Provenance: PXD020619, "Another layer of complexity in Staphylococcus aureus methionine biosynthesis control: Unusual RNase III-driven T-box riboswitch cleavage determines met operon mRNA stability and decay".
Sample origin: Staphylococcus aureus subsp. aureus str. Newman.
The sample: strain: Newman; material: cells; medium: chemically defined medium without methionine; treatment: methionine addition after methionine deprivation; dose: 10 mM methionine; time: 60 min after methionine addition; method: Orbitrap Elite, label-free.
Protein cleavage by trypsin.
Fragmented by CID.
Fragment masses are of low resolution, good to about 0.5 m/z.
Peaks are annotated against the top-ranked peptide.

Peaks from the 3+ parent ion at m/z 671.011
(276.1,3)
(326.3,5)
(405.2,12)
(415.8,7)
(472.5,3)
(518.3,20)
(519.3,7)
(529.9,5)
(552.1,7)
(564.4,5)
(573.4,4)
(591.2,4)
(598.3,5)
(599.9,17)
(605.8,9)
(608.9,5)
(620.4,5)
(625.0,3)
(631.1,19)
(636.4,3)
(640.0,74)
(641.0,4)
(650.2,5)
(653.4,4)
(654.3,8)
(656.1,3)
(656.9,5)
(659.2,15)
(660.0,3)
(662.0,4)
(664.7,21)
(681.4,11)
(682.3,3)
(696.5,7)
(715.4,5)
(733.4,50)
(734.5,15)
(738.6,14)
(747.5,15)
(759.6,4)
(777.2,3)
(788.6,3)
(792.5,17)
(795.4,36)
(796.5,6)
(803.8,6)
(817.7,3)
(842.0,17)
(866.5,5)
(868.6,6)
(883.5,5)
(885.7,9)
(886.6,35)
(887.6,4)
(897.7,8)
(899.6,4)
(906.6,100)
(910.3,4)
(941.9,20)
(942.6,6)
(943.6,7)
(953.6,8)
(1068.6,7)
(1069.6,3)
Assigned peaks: y2 +TR (276.1), y3 +E (405.2), y4 +I (518.3), y5 +Y (681.4), y6 +N (795.4), y7 +A (866.5), y8 +S (953.6), y9 +D (1068.6), y11²⁺ +PI (640.0), y12²⁺ +L (696.5), b5 (620.4), b6 +L (733.4), b8 +PI (943.6), b8²⁺ (472.5), b9²⁺ +D (529.9), b10²⁺ +S (573.4), b11²⁺ +A (608.9), b13²⁺ +NY (747.5), b15²⁺ +IE (868.6), b6-H2O (715.4), b11-H2O²⁺ (599.9), b13-H2O²⁺ or y13-NH3²⁺ (738.6), y5 13C (682.3), b6 13C (734.5), y6 13C (796.5), y9 13C (1069.6)
Top hit: NKFETLPIDSANYIETR [99%]
Mods: none; Chemical formula: C89H139N23O30; Theoretical neutral mass: 2010.0058 Da; Residues whose order the peaks leave open: N1-T5, P7-I8, T16-R17